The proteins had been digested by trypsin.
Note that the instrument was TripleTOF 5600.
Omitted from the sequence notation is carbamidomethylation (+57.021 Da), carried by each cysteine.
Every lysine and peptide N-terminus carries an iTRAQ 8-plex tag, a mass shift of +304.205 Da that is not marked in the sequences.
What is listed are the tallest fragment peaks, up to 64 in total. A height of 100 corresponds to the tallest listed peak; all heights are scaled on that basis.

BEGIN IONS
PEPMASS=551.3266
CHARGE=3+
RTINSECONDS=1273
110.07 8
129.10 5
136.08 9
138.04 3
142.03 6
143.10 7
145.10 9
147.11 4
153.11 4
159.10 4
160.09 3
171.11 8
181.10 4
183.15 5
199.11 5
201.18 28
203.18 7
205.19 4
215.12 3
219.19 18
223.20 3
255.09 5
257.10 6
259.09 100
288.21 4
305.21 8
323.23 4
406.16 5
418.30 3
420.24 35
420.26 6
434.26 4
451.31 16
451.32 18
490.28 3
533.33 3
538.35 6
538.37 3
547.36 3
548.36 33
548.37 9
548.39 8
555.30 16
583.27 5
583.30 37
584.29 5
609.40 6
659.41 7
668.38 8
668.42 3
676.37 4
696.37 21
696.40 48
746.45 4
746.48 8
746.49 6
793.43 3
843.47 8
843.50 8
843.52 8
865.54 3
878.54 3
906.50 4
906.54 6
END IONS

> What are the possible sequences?
DYIPLPTPK - 98%

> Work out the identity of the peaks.
imm Y at 136.08; tag ion at 305.21; b1 at 420.24; y1 at 451.32; y2 at 548.37; a2 at 555.30; b2 at 583.30; a3 at 668.38; b3 at 696.40; y4 at 746.48; b4 at 793.43; a5 at 878.54; b5 at 906.54

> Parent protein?
U4/U6.U5 tri-snRNP-associated protein (Ahy_A06g030611, A0A445CWU3), residues 494 to 502; it is shared, with other genes numbering 1.

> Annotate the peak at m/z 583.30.
m/z 583.30 = b2; the first 2 residues (DY), charge 1+.

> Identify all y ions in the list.
y1, y2 and y4.

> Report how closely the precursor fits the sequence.
From the calculated m/z, 551.3341, an error of -13.7 ppm follows.